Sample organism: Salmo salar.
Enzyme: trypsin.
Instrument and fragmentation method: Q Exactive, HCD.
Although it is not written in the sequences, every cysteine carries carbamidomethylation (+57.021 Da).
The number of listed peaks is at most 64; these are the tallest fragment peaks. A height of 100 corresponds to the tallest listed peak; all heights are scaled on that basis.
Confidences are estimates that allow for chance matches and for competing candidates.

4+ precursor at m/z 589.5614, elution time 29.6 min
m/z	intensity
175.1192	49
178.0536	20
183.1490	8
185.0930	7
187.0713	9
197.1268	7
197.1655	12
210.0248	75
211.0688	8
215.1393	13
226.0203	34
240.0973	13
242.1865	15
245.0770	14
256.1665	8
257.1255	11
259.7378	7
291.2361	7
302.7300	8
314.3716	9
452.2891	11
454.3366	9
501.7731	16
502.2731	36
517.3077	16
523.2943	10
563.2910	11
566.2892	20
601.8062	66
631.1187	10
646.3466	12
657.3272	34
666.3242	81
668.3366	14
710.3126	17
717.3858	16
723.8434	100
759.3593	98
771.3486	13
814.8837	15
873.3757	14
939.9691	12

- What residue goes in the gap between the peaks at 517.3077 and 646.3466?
  The match is glutamate (E): gap 129.0389, residue mass 129.0426.

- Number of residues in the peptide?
  Residue count: 20.

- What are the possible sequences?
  {"IKVLQQQADEAEERAETLQR": "99%"}

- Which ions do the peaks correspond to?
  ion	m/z
y1+	175.1192
y4+	517.3077
y5+	646.3466
y6+	717.3858
y8++	501.7731
y9++	566.2892
y10++	601.8062
y11++	666.3242
y12++	723.8434
y13++	759.3593
b2+	242.1865
b4+	454.3366
y11-H2O++	657.3272
y14-NH3++	814.8837
b12-H2O++	668.3366
int. AD	187.0713
int. TL-H2O	197.1268
int. TL	215.1393
int. DE	245.0770
int. QQ	257.1255

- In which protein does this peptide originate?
  Tropomyosin alpha-1 chain (LOC106605468, A0A1S3RWL3), residues 12 to 31 (shared; other genes: 1).

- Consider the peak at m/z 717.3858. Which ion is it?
  The signal at m/z 717.3858 corresponds to y6+, namely the last 6 residues (AETLQR), charge 1+.

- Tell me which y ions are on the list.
  y1, y4, y5, y6, y8, y9, y10, y11, y12 and y13.